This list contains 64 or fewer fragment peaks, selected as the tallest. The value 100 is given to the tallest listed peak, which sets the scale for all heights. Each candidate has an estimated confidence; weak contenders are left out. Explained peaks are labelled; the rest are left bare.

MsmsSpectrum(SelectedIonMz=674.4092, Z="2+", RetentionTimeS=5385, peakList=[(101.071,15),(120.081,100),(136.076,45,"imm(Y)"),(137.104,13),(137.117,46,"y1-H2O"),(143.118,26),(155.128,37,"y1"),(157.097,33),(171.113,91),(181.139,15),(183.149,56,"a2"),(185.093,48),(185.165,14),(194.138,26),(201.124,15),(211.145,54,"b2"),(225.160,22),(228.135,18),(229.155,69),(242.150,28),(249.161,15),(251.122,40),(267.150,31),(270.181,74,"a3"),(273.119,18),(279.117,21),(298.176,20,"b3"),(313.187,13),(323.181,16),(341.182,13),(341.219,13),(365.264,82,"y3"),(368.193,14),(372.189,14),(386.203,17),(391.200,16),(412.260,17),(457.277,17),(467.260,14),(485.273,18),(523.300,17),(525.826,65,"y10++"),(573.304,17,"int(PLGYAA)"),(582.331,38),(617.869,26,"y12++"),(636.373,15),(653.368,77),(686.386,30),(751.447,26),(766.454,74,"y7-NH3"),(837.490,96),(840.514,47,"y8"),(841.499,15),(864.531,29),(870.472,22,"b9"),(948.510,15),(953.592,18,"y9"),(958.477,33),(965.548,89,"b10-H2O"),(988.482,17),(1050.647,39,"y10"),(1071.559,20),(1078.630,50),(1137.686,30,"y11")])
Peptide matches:
#1 IPSPLGYAAIPIK(+8.01): 0.99
Calculated mass: 1346.8053 Da; Bonds covered: 8 of 12; From protein: Ribosomal RNA-processing protein 7 homolog A (RRP7A, Q9Y3A4); Protein positions: 17-29; Taxon: Homo sapiens

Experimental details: Sample origin: Homo sapiens. Gastric cancer cell lysates mixed with a heavy SILAC-labelled reference proteome, digested, peptides fractionated, and fractions analysed by LC-MS/MS on a Q Exactive. Experimental condition: strain: SNU-1; material: cells; health: stomach cancer; fraction: fraction 7. Digestion was done with trypsin. The spectra come from Q Exactive, and fragmentation was by HCD.